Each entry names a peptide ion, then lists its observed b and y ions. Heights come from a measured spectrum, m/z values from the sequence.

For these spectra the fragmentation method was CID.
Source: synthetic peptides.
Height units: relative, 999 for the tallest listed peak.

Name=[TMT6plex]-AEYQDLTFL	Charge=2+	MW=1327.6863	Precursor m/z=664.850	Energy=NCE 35
(279.170,428) = y2
(380.218,143) = y3
(608.329,713) = y5
(949.483,428) = b6
(1050.531,999) = b7

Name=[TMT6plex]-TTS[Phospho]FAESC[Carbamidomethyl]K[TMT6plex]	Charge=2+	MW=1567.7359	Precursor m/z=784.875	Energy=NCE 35
(331.218,100) = b1
(376.276,220) = y1
(412.213,30) = y5++
(432.266,140) = b2
(485.747,50) = y6++
(536.306,150) = y2
(569.246,10) = y7++
(599.264,30) = b3
(623.338,739) = y3
(746.332,170) = b4
(752.381,709) = y4
(817.369,160) = b5
(823.418,440) = y5
(946.412,340) = b6
(970.487,999) = y6
(1033.444,20) = b7
(1137.485,80) = y7
(1193.475,20) = b8
(1238.533,40) = y8

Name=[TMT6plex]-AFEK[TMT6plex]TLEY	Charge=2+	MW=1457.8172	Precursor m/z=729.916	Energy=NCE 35
(301.207,60) = b1
(448.276,40) = b2
(467.792,60) = b4++
(518.316,200) = b5++
(574.858,460) = b6++
(577.318,100) = b3
(639.379,999) = b7++
(882.513,100) = y5
(934.576,10) = b4
(1011.556,40) = y6
(1158.624,90) = y7

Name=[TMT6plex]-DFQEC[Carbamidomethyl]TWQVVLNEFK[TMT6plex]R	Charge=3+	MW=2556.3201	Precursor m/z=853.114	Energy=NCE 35
(340.226,235) = y3++
(345.197,357) = b1
(404.748,31) = y4++
(461.769,92) = y5++
(492.266,214) = b2
(518.311,143) = y6++
(532.377,71) = y2
(567.845,255) = y7++
(617.379,184) = y8++
(620.324,479) = b3
(679.445,235) = y3
(681.409,255) = y9++
(749.367,642) = b4
(774.448,336) = y10++
(808.488,214) = y4
(824.972,245) = y11++
(904.988,326) = y12++
(909.397,357) = b5
(922.531,510) = y5
(969.509,479) = y13++
(1010.445,866) = b6
(1033.538,377) = y14++
(1035.615,703) = y6
(1107.072,999) = y15++
(1134.683,703) = y7
(1192.111,938) = b15++
(1196.524,296) = b7
(1233.752,357) = y8
(1324.583,296) = b8
(1361.810,184) = y9
(1423.651,184) = b9
(1522.720,163) = b10
(1547.890,112) = y10
(1635.804,71) = b11
(1648.937,20) = y11
(1749.847,31) = b12
(1808.968,10) = y12
(1878.889,71) = b13
(1938.010,10) = y13

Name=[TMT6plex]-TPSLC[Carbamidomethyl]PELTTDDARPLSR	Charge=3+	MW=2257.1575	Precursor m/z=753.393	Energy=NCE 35
(331.218,140) = b1
(350.217,549) = y6++
(375.235,10) = y3
(407.730,240) = y7++
(465.244,20) = y8++
(472.288,280) = y4
(515.303,50) = b3
(566.291,30) = y10++
(622.833,220) = y11++
(628.387,110) = b4
(687.355,10) = y12++
(699.426,170) = y6
(735.881,150) = y13++
(788.417,250) = b5
(814.453,70) = y7
(815.895,70) = y14++
(872.438,40) = y15++
(885.470,20) = b6
(893.946,110) = b14++
(915.954,50) = y16++
(929.480,10) = y8
(942.472,20) = b15++
(964.481,999) = y17++
(999.014,20) = b16++
(1014.513,200) = b7
(1030.528,20) = y9
(1042.530,100) = b17++
(1127.597,30) = b8
(1131.575,20) = y10
(1228.645,20) = b9
(1244.659,10) = y11
(1444.719,90) = b11
(1559.746,140) = b12

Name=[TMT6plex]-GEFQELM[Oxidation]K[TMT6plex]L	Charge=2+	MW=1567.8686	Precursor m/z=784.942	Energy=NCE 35
(287.192,70) = b1
(416.234,529) = b2
(439.765,60) = y5++
(489.360,410) = y2
(563.303,300) = b3
(636.395,310) = y3
(691.361,280) = b4
(719.394,999) = b8++
(749.479,470) = y4
(820.404,569) = b5
(878.522,190) = y5
(933.488,420) = b6
(1006.580,210) = y6
(1080.523,240) = b7
(1153.649,320) = y7
(1282.691,50) = y8

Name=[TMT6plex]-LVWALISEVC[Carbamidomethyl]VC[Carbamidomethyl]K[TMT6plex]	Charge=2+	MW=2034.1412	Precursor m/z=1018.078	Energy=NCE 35
(343.254,240) = b1
(376.276,190) = y1
(442.323,350) = b2
(536.306,220) = y2
(628.402,280) = b3
(635.375,150) = y3
(699.439,559) = b4
(704.380,30) = y10++
(795.405,430) = y4
(797.420,20) = y11++
(812.523,839) = b5
(894.474,390) = y5
(925.607,719) = b6
(1023.516,60) = y6
(1110.548,999) = y7
(1141.682,160) = b8
(1223.633,539) = y8
(1240.750,200) = b9
(1336.717,390) = y9
(1400.781,110) = b10
(1407.754,330) = y10
(1499.849,50) = b11
(1593.833,410) = y11
(1659.880,60) = b12
(1692.901,140) = y12

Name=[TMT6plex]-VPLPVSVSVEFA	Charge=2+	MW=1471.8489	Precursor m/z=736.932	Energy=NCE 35
(237.123,27) = y2
(329.239,55) = b1
(366.166,27) = y3
(465.234,14) = y4
(539.375,110) = b3
(552.266,110) = y5
(636.428,999) = b4
(651.335,41) = y6
(822.529,27) = b6
(921.597,205) = b7
(934.488,55) = y9
(1008.629,41) = b8
(1107.698,123) = b9
(1144.625,41) = y11
(1236.740,68) = b10